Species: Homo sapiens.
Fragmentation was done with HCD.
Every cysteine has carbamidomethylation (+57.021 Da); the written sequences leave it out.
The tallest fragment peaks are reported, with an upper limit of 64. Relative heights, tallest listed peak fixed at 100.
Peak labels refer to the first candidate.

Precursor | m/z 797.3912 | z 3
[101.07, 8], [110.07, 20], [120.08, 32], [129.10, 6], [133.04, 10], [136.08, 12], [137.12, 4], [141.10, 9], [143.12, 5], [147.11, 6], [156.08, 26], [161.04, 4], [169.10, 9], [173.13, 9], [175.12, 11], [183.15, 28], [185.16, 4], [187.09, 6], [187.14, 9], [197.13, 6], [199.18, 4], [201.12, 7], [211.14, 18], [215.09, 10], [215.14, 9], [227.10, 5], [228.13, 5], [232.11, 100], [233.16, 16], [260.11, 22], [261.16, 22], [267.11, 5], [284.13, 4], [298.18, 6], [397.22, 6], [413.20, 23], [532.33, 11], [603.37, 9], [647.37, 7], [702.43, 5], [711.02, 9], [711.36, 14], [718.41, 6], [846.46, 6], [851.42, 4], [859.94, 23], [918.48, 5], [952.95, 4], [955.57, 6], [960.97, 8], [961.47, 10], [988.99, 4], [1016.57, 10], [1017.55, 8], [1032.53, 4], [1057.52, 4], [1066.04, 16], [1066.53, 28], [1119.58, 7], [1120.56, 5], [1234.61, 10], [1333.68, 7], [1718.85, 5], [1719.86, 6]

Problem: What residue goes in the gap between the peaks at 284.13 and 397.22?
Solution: For a gap of 113.09, the match is leucine or isoleucine (L/I), with residue mass 113.08.

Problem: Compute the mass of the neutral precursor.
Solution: Evaluating 3 × (m/z − 1.00728) gives 2389.152 Da.

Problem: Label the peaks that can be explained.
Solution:
101.07	immonium Q
110.07	immonium H
120.08	immonium F
133.04	a1
156.08	y1
173.13	internal-LS-CO
183.15	internal-PL-CO
197.13	internal-VP
201.12	internal-LS
211.14	internal-PL
227.10	internal-PE
232.11	a2
260.11	b2
267.11	y2-NH3
284.13	y2
298.18	internal-PLS
397.22	y3
413.20	internal-PLSD
647.37	y5
711.02	y19^3
711.36	y19^3 13C
718.41	y6
846.46	y7
851.42	y15-NH3^2
859.94	y15^2
960.97	y17^2
961.47	y17^2 13C
1016.57	y9
1057.52	y19-NH3^2
1066.04	y19^2
1066.53	y19^2 13C
1718.85	y15
1719.86	y15 13C

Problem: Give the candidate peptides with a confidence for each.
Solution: CVPLSDPESNFQGLQAHLLQH
Certainty: 0.99
Other candidates: none found